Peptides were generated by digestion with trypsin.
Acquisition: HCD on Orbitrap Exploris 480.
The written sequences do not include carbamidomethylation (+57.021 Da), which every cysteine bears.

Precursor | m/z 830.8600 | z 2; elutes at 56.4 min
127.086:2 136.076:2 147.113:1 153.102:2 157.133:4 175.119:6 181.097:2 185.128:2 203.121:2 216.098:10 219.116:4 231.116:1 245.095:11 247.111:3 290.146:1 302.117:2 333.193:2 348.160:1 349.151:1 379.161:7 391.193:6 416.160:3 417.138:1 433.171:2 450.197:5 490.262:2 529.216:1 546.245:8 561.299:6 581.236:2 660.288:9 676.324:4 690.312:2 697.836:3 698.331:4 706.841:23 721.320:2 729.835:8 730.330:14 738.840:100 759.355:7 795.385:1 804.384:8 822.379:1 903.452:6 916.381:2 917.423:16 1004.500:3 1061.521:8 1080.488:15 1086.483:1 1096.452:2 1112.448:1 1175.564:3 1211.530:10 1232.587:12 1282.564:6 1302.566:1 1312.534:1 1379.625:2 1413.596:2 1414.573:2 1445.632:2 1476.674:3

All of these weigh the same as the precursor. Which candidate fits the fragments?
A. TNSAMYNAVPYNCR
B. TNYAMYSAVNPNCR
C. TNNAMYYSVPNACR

B, which is TNYAMYSAVNPNCR. For the b and y ions, the match counts are 3 for A, 13 for B and 3 for C.

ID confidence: 0.99
Labelled peaks: immonium Y at 136.076, y1 at 175.119, b2 at 216.098, internal NYA at 349.151, b3 at 379.161, b4-17 at 433.171, b4 at 450.197, y4-17 at 529.216, y4 at 546.245, b5 at 581.236, y5 at 660.288, y6 at 759.355, y8 at 917.423, y9 at 1080.488, y10 at 1211.530, y11 at 1282.564, y12 at 1445.632
Probable co-eluting peptide: ALPM[Oxidation]GNGTVQDAVTDR, 2+, precursor 830.90. Ions: b2 at 185.128, y2 at 290.146, y3 at 391.193, y4 at 490.262, y5 at 561.299, y6 at 676.324, y7 at 804.384, y8 at 903.452, y9 at 1004.500, y10 at 1061.521, y11 at 1175.564, y12 at 1232.587, y13 at 1379.625, y14 at 1476.674